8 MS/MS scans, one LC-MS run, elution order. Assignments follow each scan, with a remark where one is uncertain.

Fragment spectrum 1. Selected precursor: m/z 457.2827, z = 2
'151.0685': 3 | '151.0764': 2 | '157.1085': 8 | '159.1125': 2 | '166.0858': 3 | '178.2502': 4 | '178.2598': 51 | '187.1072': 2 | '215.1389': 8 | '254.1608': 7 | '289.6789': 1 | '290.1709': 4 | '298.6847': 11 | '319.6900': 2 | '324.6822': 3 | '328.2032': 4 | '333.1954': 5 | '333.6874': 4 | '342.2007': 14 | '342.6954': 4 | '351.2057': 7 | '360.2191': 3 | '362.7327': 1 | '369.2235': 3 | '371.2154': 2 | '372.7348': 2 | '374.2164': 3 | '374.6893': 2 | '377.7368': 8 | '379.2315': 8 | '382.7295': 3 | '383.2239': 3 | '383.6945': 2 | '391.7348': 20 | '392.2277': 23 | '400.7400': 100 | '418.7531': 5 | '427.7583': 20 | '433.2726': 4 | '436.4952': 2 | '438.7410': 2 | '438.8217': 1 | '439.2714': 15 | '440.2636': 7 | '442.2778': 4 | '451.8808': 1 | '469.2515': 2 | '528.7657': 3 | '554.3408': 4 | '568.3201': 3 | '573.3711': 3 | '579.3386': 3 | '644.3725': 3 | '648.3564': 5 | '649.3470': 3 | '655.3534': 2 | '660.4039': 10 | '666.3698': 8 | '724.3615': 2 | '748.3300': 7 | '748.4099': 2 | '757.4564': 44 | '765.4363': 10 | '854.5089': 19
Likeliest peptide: RPSVRSVL [confident]
Calculated monoisotopic mass: 912.5505 Da
Identified fragments: 254.1608: b2 | 289.6789: b5-H2O^2 | 290.1709: b5-NH3^2 | 298.6847: b5^2 | 333.1954: b6-H2O^2 | 333.6874: b6-NH3^2 | 342.2007: b6^2 | 379.2315: y7^2 | 382.7295: b7-H2O^2 | 383.2239: b7-NH3^2 | 391.7348: b7^2 | 440.2636: b4 | 442.2778: int VRSV | 573.3711: y5 | 579.3386: b5-NH3 | 660.4039: y6 | 666.3698: b6-NH3 | 757.4564: y7 | 765.4363: b7-NH3

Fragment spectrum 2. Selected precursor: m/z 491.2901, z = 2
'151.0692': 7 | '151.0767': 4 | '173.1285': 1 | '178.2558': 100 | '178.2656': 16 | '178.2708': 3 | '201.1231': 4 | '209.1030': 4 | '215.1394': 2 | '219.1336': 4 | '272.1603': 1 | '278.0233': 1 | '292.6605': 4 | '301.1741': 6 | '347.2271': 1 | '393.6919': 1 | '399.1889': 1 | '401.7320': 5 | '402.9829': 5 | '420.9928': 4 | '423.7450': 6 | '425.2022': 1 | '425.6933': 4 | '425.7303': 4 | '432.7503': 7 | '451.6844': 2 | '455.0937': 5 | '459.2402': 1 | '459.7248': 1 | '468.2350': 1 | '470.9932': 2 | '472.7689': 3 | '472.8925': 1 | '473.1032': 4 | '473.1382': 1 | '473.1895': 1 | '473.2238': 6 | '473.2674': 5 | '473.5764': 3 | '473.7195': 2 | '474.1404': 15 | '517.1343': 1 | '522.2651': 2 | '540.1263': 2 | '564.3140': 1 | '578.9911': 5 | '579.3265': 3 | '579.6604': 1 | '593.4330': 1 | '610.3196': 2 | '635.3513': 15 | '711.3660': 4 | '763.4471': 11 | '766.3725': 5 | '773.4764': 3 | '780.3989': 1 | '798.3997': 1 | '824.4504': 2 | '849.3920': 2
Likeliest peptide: HAAELIKTV [leaning]
Identified fragments: 201.1231: y2-H2O | 209.1030: b2 | 219.1336: y2 | 347.2271: y3 | 423.7450: b8-H2O^2 | 432.7503: b8^2 | 522.2651: b5 | 635.3513: b6 | 763.4471: b7 | 773.4764: y7

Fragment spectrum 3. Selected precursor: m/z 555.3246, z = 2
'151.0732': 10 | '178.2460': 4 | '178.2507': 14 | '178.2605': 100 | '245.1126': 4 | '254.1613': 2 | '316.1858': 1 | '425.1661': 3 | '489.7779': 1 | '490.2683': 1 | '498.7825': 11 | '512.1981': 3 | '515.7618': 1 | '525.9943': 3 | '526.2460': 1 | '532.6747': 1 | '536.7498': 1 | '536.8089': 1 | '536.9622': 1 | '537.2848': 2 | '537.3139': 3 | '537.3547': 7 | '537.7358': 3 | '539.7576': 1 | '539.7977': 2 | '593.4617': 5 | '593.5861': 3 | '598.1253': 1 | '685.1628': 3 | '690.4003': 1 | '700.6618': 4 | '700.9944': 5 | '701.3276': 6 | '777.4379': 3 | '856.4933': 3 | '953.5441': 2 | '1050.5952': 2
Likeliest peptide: unknown

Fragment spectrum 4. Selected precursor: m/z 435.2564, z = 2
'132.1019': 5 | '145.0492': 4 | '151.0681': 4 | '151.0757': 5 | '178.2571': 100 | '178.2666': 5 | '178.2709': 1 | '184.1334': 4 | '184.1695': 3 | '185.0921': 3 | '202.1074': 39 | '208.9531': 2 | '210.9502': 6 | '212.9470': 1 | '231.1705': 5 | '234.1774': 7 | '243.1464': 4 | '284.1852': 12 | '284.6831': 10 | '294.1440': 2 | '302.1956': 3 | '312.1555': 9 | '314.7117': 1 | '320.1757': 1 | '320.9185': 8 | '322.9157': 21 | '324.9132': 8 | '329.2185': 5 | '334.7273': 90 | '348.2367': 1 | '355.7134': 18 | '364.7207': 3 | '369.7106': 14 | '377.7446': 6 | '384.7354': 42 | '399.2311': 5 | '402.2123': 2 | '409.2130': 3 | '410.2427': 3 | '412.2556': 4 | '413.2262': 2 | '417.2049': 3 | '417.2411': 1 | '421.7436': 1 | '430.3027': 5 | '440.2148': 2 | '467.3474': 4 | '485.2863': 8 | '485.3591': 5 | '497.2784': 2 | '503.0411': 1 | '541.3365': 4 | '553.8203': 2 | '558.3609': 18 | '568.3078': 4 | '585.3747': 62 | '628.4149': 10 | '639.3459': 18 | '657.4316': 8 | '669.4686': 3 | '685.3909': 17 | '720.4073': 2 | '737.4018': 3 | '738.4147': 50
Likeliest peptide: DPVQKAVL [leaning]; or DPVQKAVI [doubtful]
Identified fragments for the leading candidate: 132.1019: y1 | 185.0921: a2 | 231.1705: y2 | 294.1440: b3-H2O | 312.1555: b3 | 320.1757: b6^2 | 329.2185: y6^2 | 369.7106: b7^2 | 377.7446: y7^2 | 430.3027: y4 | 440.2148: b4 | 541.3365: y5-NH3 | 558.3609: y5 | 568.3078: b5 | 639.3459: b6 | 657.4316: y6 | 720.4073: b7-H2O | 738.4147: b7

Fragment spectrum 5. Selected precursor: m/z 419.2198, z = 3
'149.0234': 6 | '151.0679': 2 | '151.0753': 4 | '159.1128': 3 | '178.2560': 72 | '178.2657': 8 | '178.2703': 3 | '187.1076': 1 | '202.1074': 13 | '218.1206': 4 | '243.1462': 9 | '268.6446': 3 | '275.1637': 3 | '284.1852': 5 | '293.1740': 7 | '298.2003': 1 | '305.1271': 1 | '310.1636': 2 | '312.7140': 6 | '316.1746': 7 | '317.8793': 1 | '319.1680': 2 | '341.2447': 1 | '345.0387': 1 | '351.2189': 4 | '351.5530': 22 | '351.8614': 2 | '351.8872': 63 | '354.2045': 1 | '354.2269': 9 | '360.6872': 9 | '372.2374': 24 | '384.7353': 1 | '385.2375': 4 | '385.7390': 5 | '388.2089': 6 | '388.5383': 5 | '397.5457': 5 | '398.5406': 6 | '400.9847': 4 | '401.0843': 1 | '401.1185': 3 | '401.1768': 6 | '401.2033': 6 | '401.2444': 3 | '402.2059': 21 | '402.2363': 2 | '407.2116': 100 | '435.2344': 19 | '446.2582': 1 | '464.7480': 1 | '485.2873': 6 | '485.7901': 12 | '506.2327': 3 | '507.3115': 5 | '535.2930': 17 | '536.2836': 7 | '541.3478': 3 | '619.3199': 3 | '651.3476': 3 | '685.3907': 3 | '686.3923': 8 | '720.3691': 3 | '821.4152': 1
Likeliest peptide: RSFDLTTPYR [tentative]
Identified fragments: 218.1206: y3^2 | 268.6446: y4^2 | 310.1636: b5^2 | 319.1680: y5^2 | 360.6872: b6^2 | 402.2059: b7-H2O^2 | 435.2344: y3 | 506.2327: b4 | 536.2836: y4 | 619.3199: b5 | 720.3691: b6 | 821.4152: b7

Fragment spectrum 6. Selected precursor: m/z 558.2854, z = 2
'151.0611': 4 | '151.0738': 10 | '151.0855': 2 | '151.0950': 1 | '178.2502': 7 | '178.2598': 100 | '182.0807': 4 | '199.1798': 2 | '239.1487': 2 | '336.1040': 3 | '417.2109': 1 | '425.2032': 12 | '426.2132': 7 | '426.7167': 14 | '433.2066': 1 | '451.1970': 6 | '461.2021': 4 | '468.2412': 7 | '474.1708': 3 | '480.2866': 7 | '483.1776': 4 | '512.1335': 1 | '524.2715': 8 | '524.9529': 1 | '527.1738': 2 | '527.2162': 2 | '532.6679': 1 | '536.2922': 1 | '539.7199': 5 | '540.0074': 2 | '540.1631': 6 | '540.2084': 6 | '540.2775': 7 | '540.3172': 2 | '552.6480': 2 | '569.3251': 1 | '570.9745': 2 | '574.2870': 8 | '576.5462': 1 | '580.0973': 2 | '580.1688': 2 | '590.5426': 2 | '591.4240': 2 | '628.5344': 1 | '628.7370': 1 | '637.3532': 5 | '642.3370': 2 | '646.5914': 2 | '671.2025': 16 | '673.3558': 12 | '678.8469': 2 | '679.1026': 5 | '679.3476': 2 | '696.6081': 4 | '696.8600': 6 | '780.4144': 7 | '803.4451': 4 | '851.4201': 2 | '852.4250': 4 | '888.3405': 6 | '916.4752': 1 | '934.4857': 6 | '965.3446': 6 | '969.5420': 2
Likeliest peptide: ETTFLVDKY [fairly confident]
Calculated monoisotopic mass: 1114.5546 Da; Species: Homo sapiens
Identified fragments: 182.0807: y1 | 425.2032: y3 | 461.2021: b4-H2O | 524.2715: y4 | 574.2870: b5-H2O | 637.3532: y5 | 673.3558: b6-H2O | 916.4752: b8-H2O | 934.4857: b8

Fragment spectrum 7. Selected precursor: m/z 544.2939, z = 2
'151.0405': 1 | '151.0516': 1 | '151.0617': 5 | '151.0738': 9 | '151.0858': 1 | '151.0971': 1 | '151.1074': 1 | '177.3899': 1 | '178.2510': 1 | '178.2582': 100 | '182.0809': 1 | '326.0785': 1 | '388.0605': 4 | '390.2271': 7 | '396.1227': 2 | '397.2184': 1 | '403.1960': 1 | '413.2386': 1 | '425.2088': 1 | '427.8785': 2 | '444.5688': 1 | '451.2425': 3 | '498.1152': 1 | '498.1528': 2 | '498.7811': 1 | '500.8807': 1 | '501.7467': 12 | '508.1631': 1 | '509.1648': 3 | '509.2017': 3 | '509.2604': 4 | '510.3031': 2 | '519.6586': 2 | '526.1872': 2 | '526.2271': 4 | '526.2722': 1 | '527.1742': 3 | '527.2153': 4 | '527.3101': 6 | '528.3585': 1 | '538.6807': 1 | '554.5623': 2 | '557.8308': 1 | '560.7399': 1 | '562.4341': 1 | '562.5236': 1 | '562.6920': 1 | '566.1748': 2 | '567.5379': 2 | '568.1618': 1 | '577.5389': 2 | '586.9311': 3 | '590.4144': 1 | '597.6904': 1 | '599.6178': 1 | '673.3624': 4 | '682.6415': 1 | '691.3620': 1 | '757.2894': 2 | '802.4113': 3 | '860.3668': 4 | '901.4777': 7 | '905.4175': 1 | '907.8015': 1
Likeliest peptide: SVVEYLLQH [leaning]
Identified fragments: 397.2184: y3 | 451.2425: y7^2 | 510.3031: y4 | 673.3624: y5 | 691.3620: b6 | 802.4113: y6 | 901.4777: y7

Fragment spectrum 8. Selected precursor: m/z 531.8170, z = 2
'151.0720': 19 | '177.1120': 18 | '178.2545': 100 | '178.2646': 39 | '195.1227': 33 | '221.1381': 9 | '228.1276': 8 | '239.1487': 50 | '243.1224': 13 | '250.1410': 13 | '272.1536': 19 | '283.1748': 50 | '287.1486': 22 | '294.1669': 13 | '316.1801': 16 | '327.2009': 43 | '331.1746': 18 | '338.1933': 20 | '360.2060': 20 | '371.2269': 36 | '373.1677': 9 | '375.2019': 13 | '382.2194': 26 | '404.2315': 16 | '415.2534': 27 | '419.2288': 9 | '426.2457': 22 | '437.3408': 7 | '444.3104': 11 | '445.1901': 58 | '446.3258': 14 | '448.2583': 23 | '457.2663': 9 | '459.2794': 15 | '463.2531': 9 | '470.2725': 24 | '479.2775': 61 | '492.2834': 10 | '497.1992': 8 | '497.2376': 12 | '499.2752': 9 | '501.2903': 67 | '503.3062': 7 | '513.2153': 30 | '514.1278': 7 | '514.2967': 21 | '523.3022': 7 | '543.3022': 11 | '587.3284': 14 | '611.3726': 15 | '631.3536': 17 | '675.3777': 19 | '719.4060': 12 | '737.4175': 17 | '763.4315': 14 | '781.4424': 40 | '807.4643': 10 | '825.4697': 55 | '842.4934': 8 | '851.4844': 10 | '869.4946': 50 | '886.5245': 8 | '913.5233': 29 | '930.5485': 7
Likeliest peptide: unassigned

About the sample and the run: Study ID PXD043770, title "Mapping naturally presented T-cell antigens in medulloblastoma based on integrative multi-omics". The specimen is from Homo sapiens. Recorded for this sample: material: brain tumor tissue; clinical group: medulloblastoma; extract: HLA class I immunoprecipitation (W6/32). There was no protease digestion in this experiment. Peptides were fragmented with CID and the spectra were recorded on Orbitrap Fusion Lumos.